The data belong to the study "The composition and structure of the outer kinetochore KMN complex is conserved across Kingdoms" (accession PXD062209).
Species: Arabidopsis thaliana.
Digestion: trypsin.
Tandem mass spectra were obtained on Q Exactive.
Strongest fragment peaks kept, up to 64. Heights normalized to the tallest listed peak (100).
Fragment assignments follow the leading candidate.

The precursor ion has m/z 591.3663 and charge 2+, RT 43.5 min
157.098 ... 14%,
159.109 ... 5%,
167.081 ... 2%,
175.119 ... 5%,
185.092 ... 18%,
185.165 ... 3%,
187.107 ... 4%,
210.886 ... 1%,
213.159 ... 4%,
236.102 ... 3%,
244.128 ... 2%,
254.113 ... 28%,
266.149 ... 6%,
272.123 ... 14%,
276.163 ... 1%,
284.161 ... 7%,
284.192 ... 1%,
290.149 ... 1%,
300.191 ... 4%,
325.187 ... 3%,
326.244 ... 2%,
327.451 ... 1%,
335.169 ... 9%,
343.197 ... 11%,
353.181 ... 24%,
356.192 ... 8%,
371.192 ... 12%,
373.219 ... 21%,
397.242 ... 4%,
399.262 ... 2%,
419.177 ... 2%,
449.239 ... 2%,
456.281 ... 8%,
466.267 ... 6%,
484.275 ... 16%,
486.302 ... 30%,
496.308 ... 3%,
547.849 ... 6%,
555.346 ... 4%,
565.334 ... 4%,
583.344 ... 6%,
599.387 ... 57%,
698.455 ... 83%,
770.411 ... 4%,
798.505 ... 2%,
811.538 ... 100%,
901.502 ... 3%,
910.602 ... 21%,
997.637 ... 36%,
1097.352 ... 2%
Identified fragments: 175.119: y1 +R | 276.163: y2 +T | 373.219: y3 +P | 486.302: y4 +L | 599.387: y5 +L | 698.455: y6 +V | 811.538: y7 +L | 910.602: y8 +V | 997.637: y9 +S | 547.849: y10^2 +P | 185.092: b2 +SP | 272.123: b3 +S | 371.192: b4 +V | 484.275: b5 +L | 583.344: b6 +V | 356.192: y3-NH3 | 167.081: b2-H2O | 254.113: b3-H2O | 353.181: b4-H2O | 466.267: b5-H2O | 565.334: b6-H2O | 157.098: a2 | 244.128: a3 | 343.197: a4 | 456.281: a5 | 555.346: a6 | 185.165: internal-VL-CO | 187.107: internal-SV | 213.159: internal-VL | 266.149: internal-PSV-H2O | 284.161: internal-PSV | 300.191: internal-SVL | 326.244: internal-LVL | 397.242: internal-PSVL | 399.262: internal-SVLV | 496.308: internal-PSVLV
Assignment: SPSVLVLLPTR, 0.99
Mods: none; Molecular formula: C54H96N14O15; Mass error: +0.1 ppm; Bond coverage: 10 of 10; Precursor neutral mass: 1180.718 Da; Residues whose order the peaks leave open: none